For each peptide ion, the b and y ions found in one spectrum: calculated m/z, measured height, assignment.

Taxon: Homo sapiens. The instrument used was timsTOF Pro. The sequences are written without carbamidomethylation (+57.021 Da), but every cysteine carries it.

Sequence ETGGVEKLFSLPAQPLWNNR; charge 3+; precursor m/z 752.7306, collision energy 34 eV
- 231.10 <52.5> = b2
- 400.21 <69.6> = y6(2+)
- 403.20 <57.5> = y3
- 444.21 <42.0> = b5
- 548.29 <60.8> = y9(2+)
- 573.25 <43.1> = b6
- 589.28 <63.5> = y4
- 701.35 <61.9> = b7
- 702.37 <49.7> = y5
- 729.39 <53.0> = b14(2+)
- 777.91 <56.9> = b15(2+)
- 778.42 <44.2> = y13(2+)
- 799.42 <95.6> = y6
- 814.43 <48.6> = b8
- 906.99 <42.5> = y15(2+)
- 927.48 <100.0> = y7
- 927.49 <35.4> = b17(2+)
- 961.50 <33.7> = b9
- 985.04 <47.5> = y17(2+)
- 998.52 <40.9> = y8
- 1048.53 <43.7> = b10
- 1095.57 <24.3> = y9
- 1161.61 <39.2> = b11
- 1295.69 <53.6> = y11
- 1457.76 <27.6> = b14

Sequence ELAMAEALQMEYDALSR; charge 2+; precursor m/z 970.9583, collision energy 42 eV
- 314.17 <56.3> = b3
- 445.21 <67.5> = b4
- 446.27 <46.8> = y4
- 516.25 <100.0> = b5
- 561.30 <58.0> = y5
- 645.29 <52.4> = b6
- 716.33 <49.2> = b7
- 724.36 <55.6> = y6
- 829.41 <38.9> = b8
- 853.41 <18.2> = y7
- 957.47 <63.5> = b9
- 984.45 <41.3> = y8
- 1112.50 <78.6> = y9
- 1225.59 <39.7> = y10
- 1296.63 <73.8> = y11

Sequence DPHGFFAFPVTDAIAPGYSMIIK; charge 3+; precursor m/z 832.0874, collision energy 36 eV
- 373.28 <21.4> = y3
- 454.75 <44.5> = y8(2+)
- 490.27 <11.0> = y9(2+)
- 508.73 <36.8> = b9(2+)
- 558.27 <25.8> = b10(2+)
- 608.79 <27.6> = b11(2+)
- 666.31 <23.1> = b12(2+)
- 701.30 <16.3> = b6
- 701.82 <100.0> = b13(2+)
- 754.42 <11.6> = y6
- 758.37 <26.7> = b14(2+)
- 772.34 <17.5> = b7
- 788.43 <25.5> = y15(2+)
- 793.89 <27.6> = b15(2+)
- 811.44 <26.4> = y7
- 908.49 <42.4> = y8
- 919.41 <27.6> = b8
- 979.53 <43.9> = y9
- 1092.61 <15.7> = y10
- 1115.53 <18.1> = b10
- 1163.65 <18.1> = y11
- 1278.68 <17.8> = y12
- 1379.72 <15.7> = y13
- 1402.64 <7.4> = b13

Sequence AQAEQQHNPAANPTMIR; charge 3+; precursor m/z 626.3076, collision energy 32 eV
- 419.24 <76.2> = y3
- 454.20 <82.2> = b8(2+)
- 485.76 <68.3> = y9(2+)
- 617.34 <80.2> = y5
- 731.39 <100.0> = y6
- 802.42 <86.1> = y7
- 839.41 <77.2> = y15(2+)
- 873.46 <63.4> = y8
- 970.51 <87.1> = y9
- 1221.62 <33.7> = y11

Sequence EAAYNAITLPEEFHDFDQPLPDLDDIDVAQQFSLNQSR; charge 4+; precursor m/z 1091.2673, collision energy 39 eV
- 504.25 <22.4> = y4
- 549.23 <36.2> = b5
- 554.28 <68.4> = y9(2+)
- 617.34 <41.5> = y5
- 704.37 <47.4> = y6
- 733.35 <45.4> = b7
- 834.40 <31.6> = b8
- 851.44 <32.9> = y7
- 979.50 <23.7> = y8
- 1031.00 <47.4> = y18(2+)
- 1087.54 <100.0> = y19(2+)
- 1107.55 <23.7> = y9
- 1136.07 <47.4> = y20(2+)
- 1178.59 <54.6> = y10
- 1257.61 <27.6> = y22(2+)
- 1277.66 <34.9> = y11
- 1586.75 <47.4> = b14

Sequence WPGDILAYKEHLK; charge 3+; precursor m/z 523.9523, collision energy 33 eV
- 397.26 <100.0> = y3
- 456.19 <83.2> = b4
- 526.30 <51.5> = y4
- 569.27 <100.0> = b5
- 643.86 <69.3> = y11(2+)
- 654.39 <90.1> = y5
- 682.36 <70.3> = b6
- 692.39 <87.1> = y12(2+)
- 817.46 <71.3> = y6
- 888.49 <83.2> = y7
- 1001.58 <52.5> = y8
- 1114.66 <50.5> = y9

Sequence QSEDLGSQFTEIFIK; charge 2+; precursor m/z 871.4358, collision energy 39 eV
- 260.20 <100.0> = y2
- 345.14 <34.7> = b3
- 407.27 <38.1> = y3
- 460.17 <48.3> = b4
- 520.35 <74.6> = y4
- 649.39 <32.2> = y5
- 717.30 <37.3> = b7
- 750.44 <41.5> = y6
- 845.36 <44.9> = b8
- 897.51 <49.1> = y7
- 1025.57 <42.4> = y8
- 1093.48 <56.8> = b10
- 1112.60 <41.5> = y9
- 1169.62 <55.9> = y10
- 1222.52 <65.2> = b11

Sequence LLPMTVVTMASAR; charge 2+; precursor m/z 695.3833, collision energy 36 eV
- 455.27 <25.9> = b4
- 535.27 <39.1> = y5
- 636.31 <100.0> = y6
- 655.38 <38.5> = b6
- 735.38 <46.6> = y7
- 834.45 <58.1> = y8
- 935.50 <37.4> = y9
- 1066.54 <5.2> = y10
- 1163.59 <16.1> = y11
- 1276.68 <21.8> = y12

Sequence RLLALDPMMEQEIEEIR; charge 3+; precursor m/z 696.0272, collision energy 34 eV
- 390.24 <100.0> = b7(2+)
- 417.25 <40.9> = y3
- 454.31 <95.5> = b4
- 546.29 <57.3> = y4
- 567.40 <72.7> = b5
- 588.78 <89.1> = y9(2+)
- 659.37 <48.2> = y5
- 682.42 <77.3> = b6
- 779.48 <51.8> = b7
- 788.41 <81.8> = y6
- 910.52 <28.2> = b8
- 916.47 <77.3> = y7
- 1045.52 <29.1> = y8
- 1170.60 <37.3> = b10
- 1176.56 <55.5> = y9
- 1307.60 <50.0> = y10

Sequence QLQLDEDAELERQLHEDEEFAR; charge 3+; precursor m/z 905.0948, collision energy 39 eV
- 242.15 <37.9> = b2
- 522.27 <82.8> = y4
- 651.31 <57.8> = y5
- 715.34 <100.0> = y11(2+)
- 895.38 <28.4> = y7
- 936.45 <50.0> = y15(2+)
- 993.96 <59.5> = y16(2+)
- 1032.44 <77.6> = y8
- 1116.00 <61.2> = y18(2+)
- 1145.52 <56.9> = y9
- 1155.55 <28.4> = b10
- 1236.57 <62.1> = y20(2+)

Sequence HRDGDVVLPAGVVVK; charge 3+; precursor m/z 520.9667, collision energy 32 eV
- 246.18 <28.7> = y2
- 335.22 <100.0> = y7(2+)
- 466.22 <72.1> = b4
- 501.34 <50.4> = y5
- 572.38 <77.5> = y6
- 581.24 <50.4> = b5
- 669.43 <63.6> = y7
- 680.31 <41.1> = b6
- 779.38 <72.1> = b7
- 782.51 <51.2> = y8
- 892.46 <43.4> = b8

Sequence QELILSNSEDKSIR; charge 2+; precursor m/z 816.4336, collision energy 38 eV
- 371.19 <100.0> = b3
- 375.24 <21.9> = y3
- 484.28 <32.1> = b4
- 503.33 <18.6> = y4
- 597.36 <3.8> = b5
- 834.43 <35.4> = y7
- 885.47 <15.6> = b8
- 1035.51 <30.0> = y9
- 1148.59 <20.7> = y10
- 1257.63 <3.8> = b11

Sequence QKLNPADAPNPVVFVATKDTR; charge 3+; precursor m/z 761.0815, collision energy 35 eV
- 257.16 <44.3> = b2
- 276.17 <76.2> = y2
- 370.24 <77.9> = b3
- 469.26 <65.6> = y8(2+)
- 484.29 <50.0> = b4
- 672.87 <65.6> = b13(2+)
- 691.37 <58.2> = y6
- 722.40 <38.5> = y13(2+)
- 746.40 <73.8> = b14(2+)
- 757.92 <57.4> = y14(2+)
- 790.44 <64.7> = y7
- 815.43 <40.2> = y15(2+)
- 838.44 <22.1> = b8
- 899.48 <88.5> = y17(2+)
- 937.51 <95.1> = y8
- 956.50 <100.0> = y18(2+)
- 1003.54 <56.5> = b19(2+)
- 1036.58 <15.6> = y9
- 1049.54 <48.4> = b10

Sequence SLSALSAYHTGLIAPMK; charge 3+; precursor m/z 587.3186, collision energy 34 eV
- 278.15 <55.0> = y2
- 288.16 <15.0> = b3
- 359.19 <30.9> = b4
- 375.21 <100.0> = y3
- 446.24 <44.1> = y4
- 484.27 <45.0> = y9(2+)
- 601.32 <52.7> = y11(2+)
- 729.43 <43.2> = y7
- 780.42 <46.4> = y15(2+)
- 830.48 <24.5> = y8
- 967.54 <12.7> = y9